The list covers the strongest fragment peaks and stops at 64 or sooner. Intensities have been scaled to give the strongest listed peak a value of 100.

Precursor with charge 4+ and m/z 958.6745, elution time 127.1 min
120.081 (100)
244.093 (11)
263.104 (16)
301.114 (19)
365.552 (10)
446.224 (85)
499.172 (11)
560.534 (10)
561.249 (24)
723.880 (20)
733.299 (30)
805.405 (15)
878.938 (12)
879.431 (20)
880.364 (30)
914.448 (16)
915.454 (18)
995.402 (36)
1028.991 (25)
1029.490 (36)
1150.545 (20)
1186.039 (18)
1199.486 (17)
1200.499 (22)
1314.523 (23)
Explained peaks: {"y4": 446.224, "y5 +D": 561.249, "y7 +GD": 733.299, "y8 +F": 880.364, "y9 +D": 995.402, "y11 +GF": 1199.486, "y12 +D": 1314.523, "b13(2+)": 723.880, "b14(2+) +Y": 805.405, "b15(2+) +F": 878.938, "b16(2+) +A": 914.448, "b19(2+) +GGD": 1028.991, "b22(2+) +AGD": 1150.545, "b23(2+) +A": 1186.039, "internal GDA": 244.093, "internal FD": 263.104, "internal AGGD": 301.114, "immonium F": 120.081, "b19(2+) iso1": 1029.490, "y11 iso1": 1200.499}
Putative peptide: VGPEADKYRLT[Dehydrated]YAYFAGGDAGDAFDGFDFGDDPSDK (prob. 0.20); else VGPEAD[Dehydrated]KYRLTYAYFAGGDAGDAFDGFDFGDDPSDK (prob. 0.15); else VGPE[Dehydrated]ADKYRLTYAYFAGGDAGDAFDGFDFGDDPSDK (prob. 0.05)
Localization is not certain.
Measured neutral mass: 3830.669 Da

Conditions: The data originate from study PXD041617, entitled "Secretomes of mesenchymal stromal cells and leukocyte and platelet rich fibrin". The sample was obtained from Homo sapiens. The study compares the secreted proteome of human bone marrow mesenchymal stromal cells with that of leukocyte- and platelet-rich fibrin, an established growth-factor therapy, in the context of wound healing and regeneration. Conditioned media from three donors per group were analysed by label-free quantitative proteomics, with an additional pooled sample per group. Conditions of this sample: material: L-PRF conditioned medium; extract: conditioned medium, 3 kDa ultrafiltration. Proteins were cut into peptides with trypsin. Fragmentation: HCD; instrument: LTQ Orbitrap Elite.